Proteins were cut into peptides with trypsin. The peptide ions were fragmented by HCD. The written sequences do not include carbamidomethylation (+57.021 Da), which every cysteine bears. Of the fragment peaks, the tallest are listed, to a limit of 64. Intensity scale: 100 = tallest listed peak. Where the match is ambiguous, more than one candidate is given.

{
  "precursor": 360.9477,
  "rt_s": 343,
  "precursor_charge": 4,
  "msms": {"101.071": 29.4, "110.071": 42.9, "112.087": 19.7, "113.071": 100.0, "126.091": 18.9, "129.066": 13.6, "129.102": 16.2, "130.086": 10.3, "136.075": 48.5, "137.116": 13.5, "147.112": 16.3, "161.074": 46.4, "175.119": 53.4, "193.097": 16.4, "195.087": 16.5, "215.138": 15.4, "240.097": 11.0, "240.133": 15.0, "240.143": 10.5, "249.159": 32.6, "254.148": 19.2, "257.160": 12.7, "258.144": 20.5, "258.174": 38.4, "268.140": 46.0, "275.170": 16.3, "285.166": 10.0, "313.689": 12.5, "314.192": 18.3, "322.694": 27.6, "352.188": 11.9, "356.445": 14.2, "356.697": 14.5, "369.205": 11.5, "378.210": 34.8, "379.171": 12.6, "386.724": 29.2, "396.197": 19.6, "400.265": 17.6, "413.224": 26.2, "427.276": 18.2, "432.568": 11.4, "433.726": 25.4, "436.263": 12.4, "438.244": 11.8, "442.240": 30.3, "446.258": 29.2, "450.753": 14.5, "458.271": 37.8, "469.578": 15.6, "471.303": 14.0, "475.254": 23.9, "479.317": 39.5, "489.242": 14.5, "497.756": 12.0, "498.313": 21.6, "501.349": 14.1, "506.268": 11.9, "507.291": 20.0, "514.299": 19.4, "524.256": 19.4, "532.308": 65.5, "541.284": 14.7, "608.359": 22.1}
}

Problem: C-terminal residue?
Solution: R = arginine.

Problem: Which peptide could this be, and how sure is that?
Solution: QRQQQQEALRR (0.99)

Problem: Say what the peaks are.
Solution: y1 = 175.119, b2-NH3 = 268.140, y4++ = 258.174, y6-NH3++ = 378.210, y7-NH3++ = 442.240, a1 = 101.071, y6++ = 386.724, y5++ = 322.694, b3 = 413.224, y4-NH3 = 498.313, immonium R-NH3 = 112.087, b3-NH3 = 396.197, b4-NH3 = 524.256, y2-NH3 = 314.192, y3-NH3 = 427.276, b4 = 541.284, y7++ = 450.753, prec-NH3++++ = 356.697, prec-H2O++++ = 356.445, y5-H2O++ = 313.689, y8-NH3++ = 506.268, y10+++ = 438.244, b2 = 285.166

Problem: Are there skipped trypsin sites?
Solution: 2, C-terminal to R2 and R10.